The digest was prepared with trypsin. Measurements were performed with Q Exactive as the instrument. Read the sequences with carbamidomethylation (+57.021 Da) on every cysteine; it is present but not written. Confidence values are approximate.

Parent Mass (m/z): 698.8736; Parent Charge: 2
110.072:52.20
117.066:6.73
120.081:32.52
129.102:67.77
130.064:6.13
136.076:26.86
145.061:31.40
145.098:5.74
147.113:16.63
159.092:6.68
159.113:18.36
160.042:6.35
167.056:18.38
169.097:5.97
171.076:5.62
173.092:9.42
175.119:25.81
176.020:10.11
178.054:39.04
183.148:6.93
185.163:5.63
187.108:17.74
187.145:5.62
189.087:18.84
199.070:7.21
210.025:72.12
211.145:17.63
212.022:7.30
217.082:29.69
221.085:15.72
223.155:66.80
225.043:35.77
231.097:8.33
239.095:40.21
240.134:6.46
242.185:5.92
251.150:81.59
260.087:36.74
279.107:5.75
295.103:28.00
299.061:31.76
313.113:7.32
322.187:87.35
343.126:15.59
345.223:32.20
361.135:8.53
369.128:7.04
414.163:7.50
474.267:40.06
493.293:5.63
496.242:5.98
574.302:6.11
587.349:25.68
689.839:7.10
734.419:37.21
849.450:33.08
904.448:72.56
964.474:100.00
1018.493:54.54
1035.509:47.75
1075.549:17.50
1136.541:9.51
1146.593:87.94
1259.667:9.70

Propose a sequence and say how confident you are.
- HLKNPAADLDFR	0.99

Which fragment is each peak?
y1 = 175.119, y2 = 322.187, y8 = 904.448, y9 = 1018.493, y10 = 1146.593, y11 = 1259.667, b2 = 251.150, b4 = 493.293, b10 = 1075.549, a2 = 223.155, int. PAA = 240.134, immonium H = 110.072, immonium F = 120.081
Likely also present: SGDTADDFIEGLR/2 at m/z 698.32, with b2 = 145.061, b3 = 260.087, y3 = 345.223, b4 = 361.135, y4 = 474.267, y5 = 587.349, y6 = 734.419, y7 = 849.450, y8 = 964.474, y9 = 1035.509